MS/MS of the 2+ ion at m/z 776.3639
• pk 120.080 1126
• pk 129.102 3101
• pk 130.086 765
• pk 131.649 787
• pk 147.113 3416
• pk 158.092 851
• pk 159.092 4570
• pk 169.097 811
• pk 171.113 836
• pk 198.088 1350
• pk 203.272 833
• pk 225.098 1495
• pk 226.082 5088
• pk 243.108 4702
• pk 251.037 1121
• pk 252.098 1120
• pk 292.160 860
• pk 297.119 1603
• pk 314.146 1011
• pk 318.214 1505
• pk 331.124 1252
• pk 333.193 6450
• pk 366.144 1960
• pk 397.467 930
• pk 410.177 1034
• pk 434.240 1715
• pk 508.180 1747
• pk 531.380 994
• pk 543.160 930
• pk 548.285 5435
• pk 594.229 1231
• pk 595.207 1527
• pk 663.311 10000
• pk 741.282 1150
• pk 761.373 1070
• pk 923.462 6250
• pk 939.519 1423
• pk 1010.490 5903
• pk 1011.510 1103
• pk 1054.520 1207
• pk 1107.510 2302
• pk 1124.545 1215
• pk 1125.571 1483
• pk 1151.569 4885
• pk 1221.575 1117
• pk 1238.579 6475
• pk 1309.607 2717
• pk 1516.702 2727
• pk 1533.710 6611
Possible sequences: {"QNANNSFIDNTWK": 0.99}
Theoretical neutral mass: 1550.7114 Da | Error: +1.2 ppm | Intensity explained: 65% | Cleavages seen: 10 of 12 | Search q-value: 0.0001 | Species: Trichoplusia ni | Precursor neutral mass: 1550.713 Da | Stretches of unproven order: Q1-N2, F7-I8
Fragment ions:
147.113  y1
333.193  y2
434.240  y3
548.285  y4
663.311  y5
923.462  y7
1010.490  y8
1124.545  y9
1238.579  y10
1309.607  y11
243.108  b2
314.146  b3
129.102  y1-H2O
130.086  y1-NH3
1107.510  y9-NH3
225.098  b2-H2O
226.082  b2-NH3
297.119  b3-NH3
410.177  b4-H2O
331.124  internal DNT
120.080  F immonium
159.092  W immonium

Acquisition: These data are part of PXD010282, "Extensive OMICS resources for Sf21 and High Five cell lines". The study's record names Spodoptera frugiperda and Trichoplusia ni. Sample conditions: strain: High Five; material: cells; extract: tryptic peptides, high pH reversed-phase prefractionated; method: MaxQuant Andromeda peak list, HCD FTMS. Digestion of the proteins employed trypsin. Where isotope peaks gave a fragment's charge, it was converted to its singly charged m/z.